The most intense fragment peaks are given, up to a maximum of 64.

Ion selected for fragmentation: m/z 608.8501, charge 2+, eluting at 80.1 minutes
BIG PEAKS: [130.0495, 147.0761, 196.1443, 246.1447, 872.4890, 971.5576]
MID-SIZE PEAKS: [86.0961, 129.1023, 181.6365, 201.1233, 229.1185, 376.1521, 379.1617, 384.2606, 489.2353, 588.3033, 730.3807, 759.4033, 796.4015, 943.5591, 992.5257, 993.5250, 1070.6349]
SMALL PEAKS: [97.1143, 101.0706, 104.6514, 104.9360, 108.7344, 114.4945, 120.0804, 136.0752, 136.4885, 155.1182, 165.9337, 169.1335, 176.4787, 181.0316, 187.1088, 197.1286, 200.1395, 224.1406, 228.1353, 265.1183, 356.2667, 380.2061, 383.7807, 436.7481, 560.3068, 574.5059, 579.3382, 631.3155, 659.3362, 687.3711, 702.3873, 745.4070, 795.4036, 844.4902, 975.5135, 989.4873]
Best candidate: KIAAPYDLVVQ [99%]
Chemical formula: C57H93N13O16
Precursor mass error: -0.6 ppm
Matched intensity: 65%
Backbone bonds with an ion: 6 of 10
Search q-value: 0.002
Measured neutral mass: 1215.686 Da
Peptide ends: one end was not made by the enzyme
Assignments: 86.0961 L/I immonium, 101.0706 Q immonium, 130.0495 y1-17, 136.0752 Y immonium, 147.0761 y1, 228.1353 y2-18, 229.1185 y2-17, 246.1447 y2, 356.2667 a4, 376.1521 internal PYD, 380.2061 b7(2+), 384.2606 b4, 436.7481 b8(2+), 489.2353 internal PYDL, 588.3033 internal PYDLV, 687.3711 internal PYDLVV, 759.4033 b7, 844.4902 a8, 872.4890 b8, 943.5591 a9, 971.5576 b9, 975.5135 y9, 1070.6349 b10

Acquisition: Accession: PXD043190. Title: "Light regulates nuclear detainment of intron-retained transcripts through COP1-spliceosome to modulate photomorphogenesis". The sample was taken from Arabidopsis thaliana. Recorded for this sample: genotype: DCS1 overexpression (YFP tag); treatment: immunoprecipitation bait DCS1 (YFP tag). Digest: trypsin. Run on Orbitrap Fusion, fragmented with HCD.